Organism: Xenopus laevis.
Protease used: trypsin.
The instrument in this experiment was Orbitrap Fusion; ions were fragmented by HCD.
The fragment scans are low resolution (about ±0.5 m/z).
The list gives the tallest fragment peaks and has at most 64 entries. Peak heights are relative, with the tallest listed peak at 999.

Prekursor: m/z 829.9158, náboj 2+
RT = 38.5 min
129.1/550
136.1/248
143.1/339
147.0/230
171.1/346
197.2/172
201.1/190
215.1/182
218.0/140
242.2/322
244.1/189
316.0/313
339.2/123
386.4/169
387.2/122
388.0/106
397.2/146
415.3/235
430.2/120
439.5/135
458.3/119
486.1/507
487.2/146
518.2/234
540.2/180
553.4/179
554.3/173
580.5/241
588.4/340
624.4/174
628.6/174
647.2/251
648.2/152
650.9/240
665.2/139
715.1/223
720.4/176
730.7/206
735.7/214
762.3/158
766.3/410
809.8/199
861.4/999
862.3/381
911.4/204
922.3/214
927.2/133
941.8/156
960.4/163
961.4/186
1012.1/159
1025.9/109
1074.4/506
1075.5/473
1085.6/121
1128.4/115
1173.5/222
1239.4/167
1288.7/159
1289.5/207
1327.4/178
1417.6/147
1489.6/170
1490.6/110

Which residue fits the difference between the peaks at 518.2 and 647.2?
The residue matching the gap of 129.0 is glutamate (E), residue mass 129.0.

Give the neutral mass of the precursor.
Evaluating 2 × (m/z − 1.00728) gives 1657.817 Da.

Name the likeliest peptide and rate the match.
AVAEDVNVTLEDQQK [firm]

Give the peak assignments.
| m/z | ion |
|---|---|
| 129.1 | y1-H2O or y2-H2O 2+ |
| 143.1 | a2 |
| 147.0 | y1 |
| 171.1 | b2 |
| 242.2 | b3 |
| 486.1 | b5 |
| 487.2 | b5 13C |
| 518.2 | y4 |
| 647.2 | y5 |
| 861.4 | y7 |
| 862.3 | y7 13C |
| 960.4 | y8 |
| 1074.4 | y9 |
| 1173.5 | y10 |
| 1417.6 | y12 |

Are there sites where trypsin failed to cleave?
None.

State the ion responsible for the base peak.
The identity of the m/z 861.4 peak is y7: the last 7 residues (TLEDQQK), charge 1+.

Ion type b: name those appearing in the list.
b2, b3 and b5.